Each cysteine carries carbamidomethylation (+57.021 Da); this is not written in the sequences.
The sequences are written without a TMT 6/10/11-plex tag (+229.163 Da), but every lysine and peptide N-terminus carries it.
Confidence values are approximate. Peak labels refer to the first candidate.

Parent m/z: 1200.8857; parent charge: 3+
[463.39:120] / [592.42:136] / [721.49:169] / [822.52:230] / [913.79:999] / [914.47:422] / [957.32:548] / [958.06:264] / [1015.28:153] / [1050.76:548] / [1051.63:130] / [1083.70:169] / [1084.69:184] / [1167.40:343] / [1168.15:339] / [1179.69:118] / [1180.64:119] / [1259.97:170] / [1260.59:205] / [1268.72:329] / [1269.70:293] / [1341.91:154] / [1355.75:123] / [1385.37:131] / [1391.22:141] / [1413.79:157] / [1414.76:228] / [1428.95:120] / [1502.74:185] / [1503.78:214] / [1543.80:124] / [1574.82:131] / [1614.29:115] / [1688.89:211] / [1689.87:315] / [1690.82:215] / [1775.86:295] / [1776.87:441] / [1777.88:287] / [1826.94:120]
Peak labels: 463.39 [y2], 592.42 [y3], 721.49 [y4], 822.52 [y5], 913.79 [y14 2+], 957.32 [y15 2+], 1050.76 [y7], 1051.63 [y7 iso1], 1083.70 [b8], 1167.40 [y19 2+], 1179.69 [y8], 1180.64 [b9-NH3], 1259.97 [y21 2+], 1268.72 [b10], 1269.70 [b10 iso1], 1355.75 [b11], 1413.79 [y10], 1502.74 [b12], 1503.78 [b12 iso1], 1688.89 [b14], 1775.86 [b15]
Candidate: SLSQTSSYNASM(ox)ADSPGEESFEDLTEESK (confidence 90%)
Calculated monoisotopic mass: 3599.6351 Da
Explained intensity: 58%
Cleavages seen: 13 of 28
From protein: Protein FAN (NSMAF, Q92636)
Measured neutral mass: 3599.635 Da
Order not fixed by the main ion series: S1-Y8, N9-A10, A13-D14, P16-E19, S20-F21, D23-L24, S28-K29

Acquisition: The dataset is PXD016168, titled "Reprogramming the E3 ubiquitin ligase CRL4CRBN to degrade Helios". Species sampled: Homo sapiens. Sample conditions: run type: fraction series; strain: Jurkat; material: cells; health: T-cell acute lymphoblastic leukemia cell line; time: 4 hours; tmt channels: vehicle (DMSO) x3, ALV1 1 µM, ALV2 1 µM; fraction: 16. Protein digestion was performed with trypsin. Precursors were fragmented using CID; instrument: Orbitrap Fusion Lumos. Fragments were measured at unit resolution, so match them within 0.5 m/z.